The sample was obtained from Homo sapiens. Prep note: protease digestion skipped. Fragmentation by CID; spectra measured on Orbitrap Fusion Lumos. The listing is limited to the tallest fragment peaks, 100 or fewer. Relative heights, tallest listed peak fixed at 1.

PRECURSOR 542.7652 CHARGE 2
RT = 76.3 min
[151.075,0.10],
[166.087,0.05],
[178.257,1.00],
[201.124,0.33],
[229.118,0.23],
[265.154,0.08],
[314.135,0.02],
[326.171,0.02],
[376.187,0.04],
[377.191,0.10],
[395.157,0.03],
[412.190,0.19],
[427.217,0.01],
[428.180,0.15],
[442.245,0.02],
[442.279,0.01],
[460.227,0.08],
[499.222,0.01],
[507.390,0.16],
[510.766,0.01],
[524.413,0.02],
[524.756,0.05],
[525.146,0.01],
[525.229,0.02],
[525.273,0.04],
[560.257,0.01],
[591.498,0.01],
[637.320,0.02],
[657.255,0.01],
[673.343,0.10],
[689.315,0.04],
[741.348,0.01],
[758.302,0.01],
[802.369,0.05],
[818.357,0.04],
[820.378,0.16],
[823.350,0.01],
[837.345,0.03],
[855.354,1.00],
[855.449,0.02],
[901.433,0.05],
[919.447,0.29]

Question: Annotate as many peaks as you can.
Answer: 166.087 [y1] | 265.154 [y2] | 412.190 [y3] | 525.273 [y4] | 741.348 [y6] | 560.257 [b5] | 673.343 [b6] | 820.378 [b7] | 919.447 [b8] | 326.171 [b3-H2O] | 802.369 [b7-H2O] | 855.449 [b8-CH4SO] | 901.433 [b8-H2O] | 510.766 [prec-CH4SO 2+]

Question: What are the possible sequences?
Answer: ELTDTIM[Oxidation]VF
Posterior probability: 99%
Close rivals: none in contention

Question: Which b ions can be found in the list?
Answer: b5, b6, b7 and b8.